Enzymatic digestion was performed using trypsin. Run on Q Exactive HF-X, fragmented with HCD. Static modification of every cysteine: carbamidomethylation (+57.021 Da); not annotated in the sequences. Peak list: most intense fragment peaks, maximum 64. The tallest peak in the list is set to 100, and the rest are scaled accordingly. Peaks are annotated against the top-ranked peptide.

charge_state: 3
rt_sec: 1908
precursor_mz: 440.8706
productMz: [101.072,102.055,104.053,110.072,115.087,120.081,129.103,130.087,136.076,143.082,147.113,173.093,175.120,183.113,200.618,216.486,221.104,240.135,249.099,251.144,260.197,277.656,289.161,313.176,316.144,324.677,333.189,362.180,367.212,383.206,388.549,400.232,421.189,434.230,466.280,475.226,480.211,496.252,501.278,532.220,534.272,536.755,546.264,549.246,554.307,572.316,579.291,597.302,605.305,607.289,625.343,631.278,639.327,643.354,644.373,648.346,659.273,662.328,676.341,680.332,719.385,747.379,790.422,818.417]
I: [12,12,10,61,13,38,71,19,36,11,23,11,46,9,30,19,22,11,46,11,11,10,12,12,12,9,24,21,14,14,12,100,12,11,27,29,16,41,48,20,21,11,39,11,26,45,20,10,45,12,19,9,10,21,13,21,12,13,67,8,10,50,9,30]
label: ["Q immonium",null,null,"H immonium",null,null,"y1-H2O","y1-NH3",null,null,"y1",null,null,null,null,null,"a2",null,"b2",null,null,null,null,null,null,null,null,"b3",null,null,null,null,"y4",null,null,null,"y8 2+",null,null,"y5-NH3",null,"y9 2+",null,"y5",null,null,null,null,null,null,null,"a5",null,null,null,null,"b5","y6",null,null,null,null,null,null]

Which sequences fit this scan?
{"[Gln->pyro-Glu]-QHICHIQGCGK": "99%"}
Further peaks fit a co-eluting peptide: FRTEAAAATPQR, 3+, precursor 440.23. Ions: 175.12 y1, 400.23 y3, 501.28 y4, 534.27 b4, 572.32 y5, 605.31 b5, 643.35 y6, 676.34 b6, 747.38 b7, 818.42 b8